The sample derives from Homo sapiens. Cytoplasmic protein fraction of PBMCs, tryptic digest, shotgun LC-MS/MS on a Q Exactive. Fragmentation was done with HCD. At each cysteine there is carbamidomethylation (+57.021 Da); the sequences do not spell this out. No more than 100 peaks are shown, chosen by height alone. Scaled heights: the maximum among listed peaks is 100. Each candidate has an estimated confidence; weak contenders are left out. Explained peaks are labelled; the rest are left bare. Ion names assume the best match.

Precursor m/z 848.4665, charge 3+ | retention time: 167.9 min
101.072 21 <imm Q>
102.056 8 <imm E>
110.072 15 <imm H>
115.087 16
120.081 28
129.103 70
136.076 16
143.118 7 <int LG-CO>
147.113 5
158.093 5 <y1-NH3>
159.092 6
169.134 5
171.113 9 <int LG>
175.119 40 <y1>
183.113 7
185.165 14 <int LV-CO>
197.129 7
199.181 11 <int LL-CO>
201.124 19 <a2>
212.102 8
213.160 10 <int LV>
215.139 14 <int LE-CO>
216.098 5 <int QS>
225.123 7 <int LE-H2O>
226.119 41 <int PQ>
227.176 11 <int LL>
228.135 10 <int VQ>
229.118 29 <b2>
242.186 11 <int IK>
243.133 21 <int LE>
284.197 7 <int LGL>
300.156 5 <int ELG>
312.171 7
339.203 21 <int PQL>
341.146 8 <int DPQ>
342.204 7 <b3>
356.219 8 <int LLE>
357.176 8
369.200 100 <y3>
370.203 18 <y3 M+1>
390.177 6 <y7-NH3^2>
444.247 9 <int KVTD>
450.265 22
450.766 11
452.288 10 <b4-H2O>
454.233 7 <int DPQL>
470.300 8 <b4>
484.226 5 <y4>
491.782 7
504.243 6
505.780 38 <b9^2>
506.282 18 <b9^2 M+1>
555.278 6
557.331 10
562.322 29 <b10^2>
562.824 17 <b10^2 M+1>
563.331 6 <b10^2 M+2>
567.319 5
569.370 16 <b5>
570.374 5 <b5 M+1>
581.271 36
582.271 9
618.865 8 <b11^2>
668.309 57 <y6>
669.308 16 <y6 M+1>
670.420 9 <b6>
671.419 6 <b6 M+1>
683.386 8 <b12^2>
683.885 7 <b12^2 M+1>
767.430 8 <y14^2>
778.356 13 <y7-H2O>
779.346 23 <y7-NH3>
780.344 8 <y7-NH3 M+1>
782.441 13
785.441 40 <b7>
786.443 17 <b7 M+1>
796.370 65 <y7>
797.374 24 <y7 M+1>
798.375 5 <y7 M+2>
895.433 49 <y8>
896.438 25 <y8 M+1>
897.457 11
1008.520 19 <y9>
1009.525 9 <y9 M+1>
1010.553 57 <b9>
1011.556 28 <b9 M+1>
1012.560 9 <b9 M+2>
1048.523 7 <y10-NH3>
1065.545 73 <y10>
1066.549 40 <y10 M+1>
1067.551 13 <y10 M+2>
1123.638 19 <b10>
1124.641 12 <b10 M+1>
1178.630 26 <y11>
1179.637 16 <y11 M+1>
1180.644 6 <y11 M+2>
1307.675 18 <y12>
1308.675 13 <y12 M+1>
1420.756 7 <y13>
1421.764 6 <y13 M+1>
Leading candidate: IDIKVTDPQLLELGLVQSPDGHR
Est. probability: 99%
Mods: none | Formula: C112H187N31O36 | Monoisotopic mass: 2542.3755 Da | Explained intensity: 82% | Cleavages seen: 18 of 22